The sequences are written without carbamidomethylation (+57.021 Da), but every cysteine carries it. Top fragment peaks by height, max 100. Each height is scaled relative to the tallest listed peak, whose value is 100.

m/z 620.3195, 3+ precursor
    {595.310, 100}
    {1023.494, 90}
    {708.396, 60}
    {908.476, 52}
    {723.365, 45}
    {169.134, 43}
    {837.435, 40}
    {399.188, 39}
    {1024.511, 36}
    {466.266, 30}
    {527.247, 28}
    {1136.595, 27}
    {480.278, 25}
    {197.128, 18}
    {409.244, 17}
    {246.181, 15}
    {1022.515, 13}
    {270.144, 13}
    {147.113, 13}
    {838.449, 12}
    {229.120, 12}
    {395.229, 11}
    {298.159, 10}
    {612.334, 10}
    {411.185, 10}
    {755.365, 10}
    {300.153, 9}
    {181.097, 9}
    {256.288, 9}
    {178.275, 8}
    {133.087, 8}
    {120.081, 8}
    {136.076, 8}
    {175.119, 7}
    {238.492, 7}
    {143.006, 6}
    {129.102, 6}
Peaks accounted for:
  147.113 y1
  246.181 y2
  409.244 y3
  480.278 y4
  298.159 y5 2+
  708.396 y6
  837.435 y7
  908.476 y8
  1023.494 y9
  1136.595 y10
  197.128 b2
  395.229 b4
  466.266 b5
  595.310 b6
  723.365 b7
  1022.515 b10
  129.102 y1-H2O
  169.134 a2
  229.120 internal-LD
  270.144 internal-PTA
  399.188 internal-PTAE
  527.247 internal-PTAEQ
  136.076 Imm-Y
Likeliest peptide: PVPTAEQLDAELDAYVK
Estimated confidence: 99%
Alternatives: nothing close
Modified residues: none
Chemical formula: C83H131N19O29
Calculated mass: 1857.9360 Da
Bond coverage: 14 of 16
From protein: THO complex subunit 4 isoform X1 (LOC113499040, A0A7E5W3G4)
Residues: 253-269
Observed mass: 1857.937 Da
Residues the ladder does not order: P1-V2, P3-T4

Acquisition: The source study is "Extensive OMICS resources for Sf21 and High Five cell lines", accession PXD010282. Species in the dataset: Spodoptera frugiperda and Trichoplusia ni. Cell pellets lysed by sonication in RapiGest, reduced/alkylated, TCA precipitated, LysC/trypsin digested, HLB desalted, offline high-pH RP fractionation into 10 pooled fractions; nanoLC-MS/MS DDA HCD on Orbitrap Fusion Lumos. Conditions of this sample: strain: High Five; material: cells; extract: tryptic peptides, high pH reversed-phase prefractionated; method: MaxQuant Andromeda peak list, HCD FTMS. Proteolysis: trypsin. Peaks come from MaxQuant's processed lists, in which most multiply charged fragments are given as 1+.